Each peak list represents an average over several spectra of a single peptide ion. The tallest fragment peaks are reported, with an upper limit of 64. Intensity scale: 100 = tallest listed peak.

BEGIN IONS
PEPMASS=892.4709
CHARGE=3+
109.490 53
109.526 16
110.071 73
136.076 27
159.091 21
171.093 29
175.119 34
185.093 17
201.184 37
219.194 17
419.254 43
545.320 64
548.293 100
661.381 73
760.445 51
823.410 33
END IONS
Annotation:
m/z 110.071: imm. H
m/z 136.076: imm. Y
m/z 159.091: imm. W
m/z 175.119: y1
m/z 185.093: int(SP)
m/z 419.254: b1
m/z 545.320: y4
m/z 548.293: b2
m/z 661.381: b3
m/z 760.445: b4
m/z 823.410: y6
Possible peptides:
- (itraq8)-NELVTSPSLEEIVHYDLWAR (prob. 90%)
Modifications: an iTRAQ 8-plex tag on the N-terminus
Elemental formula: C114[13C]7H187N30[15N]O37
Matched intensity: 78%
Backbone bonds with an ion: 7 of 19
Protein's organism: Arabidopsis thaliana
Residues the ladder does not order: T5-H14, Y15-D16, L17-A19

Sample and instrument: This one is from Arabidopsis thaliana. Fragmentation technique: HCD.